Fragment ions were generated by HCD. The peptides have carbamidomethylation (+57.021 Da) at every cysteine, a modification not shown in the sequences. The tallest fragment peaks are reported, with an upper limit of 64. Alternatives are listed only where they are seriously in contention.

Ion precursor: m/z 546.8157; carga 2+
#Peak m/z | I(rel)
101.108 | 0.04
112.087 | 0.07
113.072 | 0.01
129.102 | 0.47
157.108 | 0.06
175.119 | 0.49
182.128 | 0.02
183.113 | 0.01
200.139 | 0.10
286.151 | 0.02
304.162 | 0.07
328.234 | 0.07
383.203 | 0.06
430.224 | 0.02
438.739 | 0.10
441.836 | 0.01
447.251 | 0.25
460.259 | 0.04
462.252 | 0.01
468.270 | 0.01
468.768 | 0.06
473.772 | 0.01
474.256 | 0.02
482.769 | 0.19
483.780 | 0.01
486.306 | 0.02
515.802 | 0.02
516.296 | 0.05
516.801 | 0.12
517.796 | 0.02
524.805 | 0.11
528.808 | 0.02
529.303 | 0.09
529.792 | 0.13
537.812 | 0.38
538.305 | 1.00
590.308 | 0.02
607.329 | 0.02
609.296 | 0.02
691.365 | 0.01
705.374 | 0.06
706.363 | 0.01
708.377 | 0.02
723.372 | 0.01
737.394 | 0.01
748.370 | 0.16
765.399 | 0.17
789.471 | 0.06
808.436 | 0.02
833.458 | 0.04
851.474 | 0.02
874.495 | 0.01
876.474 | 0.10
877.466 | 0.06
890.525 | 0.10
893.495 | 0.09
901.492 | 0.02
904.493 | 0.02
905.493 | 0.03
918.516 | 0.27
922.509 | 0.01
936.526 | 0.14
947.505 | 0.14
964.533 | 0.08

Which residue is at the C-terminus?
Arginine, i.e. R.

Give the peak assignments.
175.119 y1 | 304.162 y2 | 460.259 y3 | 607.329 y4 | 708.377 y5 | 765.399 y6 | 383.203 y6(2+) | 893.495 y7 | 447.251 y7(2+) | 964.533 y8 | 482.769 y8(2+) | 200.139 b2 | 328.234 b3 | 486.306 b5 | 789.471 b7 | 918.516 b8 | 157.108 y1-H2O | 286.151 y2-H2O | 590.308 y4-NH3 | 748.370 y6-NH3 | 876.474 y7-NH3 | 438.739 y7-NH3(2+) | 947.505 y8-NH3 | 474.256 y8-NH3(2+) | 182.128 b2-H2O | 183.113 b2-NH3 | 901.492 b8-NH3 | 101.108 a1 | 890.525 a8 | 537.812 prec-H2O(2+) | 538.305 prec-NH3(2+) | 112.087 imm R-NH3

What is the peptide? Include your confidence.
{"KAKGTFRER": "almost certain, 99%"}

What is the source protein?
Transcription elongation factor A protein-like 9 (TCEAL9, Q9UHQ7), residues 40 to 48.

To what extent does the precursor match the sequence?
The calculated m/z equals 546.8173; accordingly, the error equals -2.9 ppm.

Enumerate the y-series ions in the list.
y1, y2, y3, y4, y5, y6, y7 and y8.